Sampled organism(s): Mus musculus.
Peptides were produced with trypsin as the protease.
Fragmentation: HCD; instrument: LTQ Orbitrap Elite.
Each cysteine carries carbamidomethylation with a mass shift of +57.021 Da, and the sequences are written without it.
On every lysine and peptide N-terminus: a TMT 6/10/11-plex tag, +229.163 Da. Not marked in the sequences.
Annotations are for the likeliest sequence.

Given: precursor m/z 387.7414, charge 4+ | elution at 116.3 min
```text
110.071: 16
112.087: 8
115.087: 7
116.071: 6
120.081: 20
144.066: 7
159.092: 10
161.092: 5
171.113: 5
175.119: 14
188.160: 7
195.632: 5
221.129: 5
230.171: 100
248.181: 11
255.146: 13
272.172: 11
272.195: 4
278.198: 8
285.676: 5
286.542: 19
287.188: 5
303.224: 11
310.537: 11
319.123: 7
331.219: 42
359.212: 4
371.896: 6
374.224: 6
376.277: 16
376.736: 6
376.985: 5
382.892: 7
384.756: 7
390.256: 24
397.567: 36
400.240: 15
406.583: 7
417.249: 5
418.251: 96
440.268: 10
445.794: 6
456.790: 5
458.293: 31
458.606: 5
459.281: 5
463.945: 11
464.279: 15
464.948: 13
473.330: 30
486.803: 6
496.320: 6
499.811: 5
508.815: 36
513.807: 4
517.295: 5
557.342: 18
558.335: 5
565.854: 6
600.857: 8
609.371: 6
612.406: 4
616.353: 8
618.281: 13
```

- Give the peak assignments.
  376.28: y1 +K; 473.33: y2 +P; 565.85: y7 2+; 609.37: y8 2+ +S; 406.58: y8 3+; 331.22: b1 +T; 418.25: b2 +S; 616.35: b4 +PT; 359.21: b7 3+ +FRR; 612.41: y3-NH3; 384.76: y4-NH3 2+; 458.29: y5-NH3 2+; 508.82: y6-NH3 2+; 557.34: y7-NH3 2+; 600.86: y8-NH3 2+; 400.24: b2-H2O; 303.22: a1; 390.26: a2; 112.09: R-NH3 immonium; 120.08: F immonium; 230.17: tag ion

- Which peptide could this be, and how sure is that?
  - TSPTFRRPK (0.95)

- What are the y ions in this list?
  y1, y2, y7 and y8.

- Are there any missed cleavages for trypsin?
  Missed sites: 1, after R6.